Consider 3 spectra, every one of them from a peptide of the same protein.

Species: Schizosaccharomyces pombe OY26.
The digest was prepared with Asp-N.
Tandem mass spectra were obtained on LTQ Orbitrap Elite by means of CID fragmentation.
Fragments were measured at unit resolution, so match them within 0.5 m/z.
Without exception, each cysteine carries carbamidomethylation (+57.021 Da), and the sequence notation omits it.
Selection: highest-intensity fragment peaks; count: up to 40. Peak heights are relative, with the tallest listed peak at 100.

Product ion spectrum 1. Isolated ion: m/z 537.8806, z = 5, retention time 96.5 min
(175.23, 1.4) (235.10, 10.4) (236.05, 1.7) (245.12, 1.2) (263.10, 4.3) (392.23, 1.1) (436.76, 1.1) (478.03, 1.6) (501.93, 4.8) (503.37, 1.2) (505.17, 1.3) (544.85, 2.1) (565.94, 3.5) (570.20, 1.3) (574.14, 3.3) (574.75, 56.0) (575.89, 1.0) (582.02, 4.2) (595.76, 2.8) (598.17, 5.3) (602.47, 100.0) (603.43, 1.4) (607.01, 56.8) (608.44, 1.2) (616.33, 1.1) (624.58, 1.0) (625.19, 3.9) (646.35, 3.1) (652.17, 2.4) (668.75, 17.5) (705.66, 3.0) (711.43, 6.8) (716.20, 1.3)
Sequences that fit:
#1 DFEYQMEIAKKLTCAAVAIKRAE	99%
Ions assigned:
a_2+	235.10
b_2+	263.10
y_10++	544.85
y_16+++	582.02
y_12++	652.17
y_18+++	668.75

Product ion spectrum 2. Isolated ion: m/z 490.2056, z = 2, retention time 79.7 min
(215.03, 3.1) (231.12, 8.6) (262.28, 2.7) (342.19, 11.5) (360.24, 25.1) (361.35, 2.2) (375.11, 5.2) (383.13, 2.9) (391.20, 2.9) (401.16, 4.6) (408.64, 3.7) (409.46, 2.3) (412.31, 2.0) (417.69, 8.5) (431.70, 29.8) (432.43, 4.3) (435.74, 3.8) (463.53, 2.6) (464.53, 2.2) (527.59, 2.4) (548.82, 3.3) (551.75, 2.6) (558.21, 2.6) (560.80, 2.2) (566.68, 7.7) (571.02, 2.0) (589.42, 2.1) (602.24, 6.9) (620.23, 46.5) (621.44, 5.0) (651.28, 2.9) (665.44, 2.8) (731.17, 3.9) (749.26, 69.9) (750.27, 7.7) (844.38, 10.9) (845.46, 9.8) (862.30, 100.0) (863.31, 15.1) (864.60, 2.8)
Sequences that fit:
#1 DDCTQELV	98%
Ions assigned:
b_2+ or y_2+	231.12
y_3-H2O+	342.19
y_3+	360.24
y_3+ isotope	361.35
b_3+	391.20
y_5+	589.42
b_5-H2O+	602.24
b_5+	620.23
b_6-H2O+	731.17
b_6+ or y_6+	749.26
b_7-H2O+	844.38
b_7+	862.30
b_7+ isotope	863.31

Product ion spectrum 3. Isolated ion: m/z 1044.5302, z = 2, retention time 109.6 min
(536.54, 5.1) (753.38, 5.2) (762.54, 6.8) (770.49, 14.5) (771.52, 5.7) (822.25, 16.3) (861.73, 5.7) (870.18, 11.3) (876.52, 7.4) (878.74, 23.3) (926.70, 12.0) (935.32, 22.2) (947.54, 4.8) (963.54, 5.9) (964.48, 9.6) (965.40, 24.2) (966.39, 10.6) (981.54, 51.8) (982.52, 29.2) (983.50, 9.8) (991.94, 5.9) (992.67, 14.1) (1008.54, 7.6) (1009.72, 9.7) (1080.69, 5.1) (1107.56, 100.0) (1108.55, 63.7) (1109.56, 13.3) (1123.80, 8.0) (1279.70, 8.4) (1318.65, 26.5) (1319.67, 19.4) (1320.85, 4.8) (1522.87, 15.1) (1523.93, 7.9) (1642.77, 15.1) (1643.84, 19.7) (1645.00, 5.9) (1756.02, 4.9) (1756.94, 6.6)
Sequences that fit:
#1 DYSTVGWRAAPNPNILLNS	99%
Ions assigned:
y_7+	770.49
y_7+ isotope	771.52
b_16++	878.74
b_8-H2O+	947.54
y_9-H2O+	963.54
y_9-NH3+	964.48
b_8+	965.40
b_8+ isotope	966.39
y_9+	981.54
y_9+ isotope	982.52
a_9+	1008.54
b_10+	1107.56
b_10+ isotope	1108.55
y_11+	1123.80
y_12+	1279.70
b_12+	1318.65
b_12+ isotope	1319.67
y_14+	1522.87
y_14+ isotope	1523.93
b_15+	1642.77
b_16+	1756.02

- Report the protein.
  Probable pyruvate decarboxylase Pdc101 (pdc101, Q92345).

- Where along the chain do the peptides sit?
  DFEYQMEIAKKLTCAAVAIKRAE (126-148), DYSTVGWRAAPNPNILLNS (296-314), DDCTQELV (544-551).

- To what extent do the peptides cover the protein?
  Sequence coverage: 50/569 residues, 9%.